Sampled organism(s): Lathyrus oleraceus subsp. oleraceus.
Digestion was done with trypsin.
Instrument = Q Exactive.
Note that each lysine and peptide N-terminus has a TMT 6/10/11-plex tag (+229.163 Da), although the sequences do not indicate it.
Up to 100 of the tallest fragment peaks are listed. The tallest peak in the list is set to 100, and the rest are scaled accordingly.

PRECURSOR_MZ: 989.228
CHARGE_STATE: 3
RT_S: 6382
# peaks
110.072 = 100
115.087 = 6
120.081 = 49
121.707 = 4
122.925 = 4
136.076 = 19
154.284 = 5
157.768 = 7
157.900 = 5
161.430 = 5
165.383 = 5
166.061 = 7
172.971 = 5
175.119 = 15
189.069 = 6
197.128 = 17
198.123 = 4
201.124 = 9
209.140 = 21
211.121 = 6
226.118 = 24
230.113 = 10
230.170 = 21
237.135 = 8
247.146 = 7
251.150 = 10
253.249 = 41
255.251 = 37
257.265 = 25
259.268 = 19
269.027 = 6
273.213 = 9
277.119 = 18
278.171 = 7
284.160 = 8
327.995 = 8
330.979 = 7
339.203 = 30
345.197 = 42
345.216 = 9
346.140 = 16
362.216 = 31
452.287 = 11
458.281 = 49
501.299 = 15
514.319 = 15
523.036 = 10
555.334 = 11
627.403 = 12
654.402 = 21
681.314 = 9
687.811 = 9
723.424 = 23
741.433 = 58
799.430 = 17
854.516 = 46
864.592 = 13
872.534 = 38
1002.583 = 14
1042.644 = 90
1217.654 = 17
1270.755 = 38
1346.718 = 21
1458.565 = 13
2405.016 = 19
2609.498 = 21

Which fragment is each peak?
* 175.119 = y1 +R
* 872.534 = y7
* 1042.644 = y9 +GI
* 1270.755 = y11 +ID
* 345.197 = b1 +D
* 458.281 = b2 +L
* 555.334 = b3 +P
* 654.402 = b4 +V
* 741.433 = b5 +S
* 854.516 = b6 +I
* 1217.654 = b9 +FES
* 723.424 = b5-H2O
* 197.128 = internal PV
* 198.123 = internal PQ-CO
* 201.124 = internal SI
* 209.140 = internal HV-CO
* 226.118 = internal PQ
* 237.135 = internal HV
* 247.146 = internal FV
* 251.150 = internal LH
* 277.119 = internal FE
* 284.160 = internal PVS
* 339.203 = internal IPQ
* 452.287 = internal IPQL
* 110.072 = immonium H
* 120.081 = immonium F
* 230.170 = tag ion

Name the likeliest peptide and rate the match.
DLPVSIFESELHVIDGIPQLIFVR
P(correct): 0.99